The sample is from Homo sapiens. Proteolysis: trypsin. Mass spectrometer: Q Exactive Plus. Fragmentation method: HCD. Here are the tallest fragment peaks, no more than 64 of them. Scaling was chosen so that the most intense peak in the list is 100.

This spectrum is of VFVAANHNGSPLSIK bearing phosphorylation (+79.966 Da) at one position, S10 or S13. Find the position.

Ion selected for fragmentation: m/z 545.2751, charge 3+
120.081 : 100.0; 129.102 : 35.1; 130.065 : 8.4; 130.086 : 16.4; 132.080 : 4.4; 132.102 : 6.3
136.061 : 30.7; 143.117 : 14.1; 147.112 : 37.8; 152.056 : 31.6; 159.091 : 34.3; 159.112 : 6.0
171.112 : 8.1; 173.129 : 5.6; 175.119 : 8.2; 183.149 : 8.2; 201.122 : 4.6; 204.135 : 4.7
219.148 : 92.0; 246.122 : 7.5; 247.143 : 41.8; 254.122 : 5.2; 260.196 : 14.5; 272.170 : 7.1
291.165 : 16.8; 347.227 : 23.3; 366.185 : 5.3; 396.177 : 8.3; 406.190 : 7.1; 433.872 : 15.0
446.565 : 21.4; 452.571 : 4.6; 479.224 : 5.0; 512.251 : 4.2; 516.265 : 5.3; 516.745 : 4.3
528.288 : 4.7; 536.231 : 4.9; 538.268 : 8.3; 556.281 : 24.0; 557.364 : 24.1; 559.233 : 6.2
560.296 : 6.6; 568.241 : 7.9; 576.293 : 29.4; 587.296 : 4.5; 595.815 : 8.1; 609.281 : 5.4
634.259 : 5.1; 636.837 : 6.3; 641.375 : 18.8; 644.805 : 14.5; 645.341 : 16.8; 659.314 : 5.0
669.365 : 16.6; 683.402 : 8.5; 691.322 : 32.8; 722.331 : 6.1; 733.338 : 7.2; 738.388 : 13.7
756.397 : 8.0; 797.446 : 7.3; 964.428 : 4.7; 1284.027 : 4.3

What is seen for y3 at 347.227 and y5 at 557.364 fits S10 and does not fit S13. The site turns out to be S10: VFVAANHNGS[+79.9663]PLSIK.

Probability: 0.99
Peak annotations: 120.081: imm F; 129.102: y1-H2O; 130.086: y1-NH3; 143.117: VA-CO internal; 147.112: y1; 171.112: VA internal; 173.129: LS-CO internal; 201.122: LS internal; 219.148: a2; 247.143: b2; 260.196: y2; 347.227: y3; 512.251: y14 3+; 516.745: y9 2+; 557.364: y5; 560.296: y11-H3PO4 2+; 595.815: y12-H3PO4 2+; 609.281: y11 2+; 644.805: y12 2+; 683.402: y7-H3PO4; 797.446: y8-H3PO4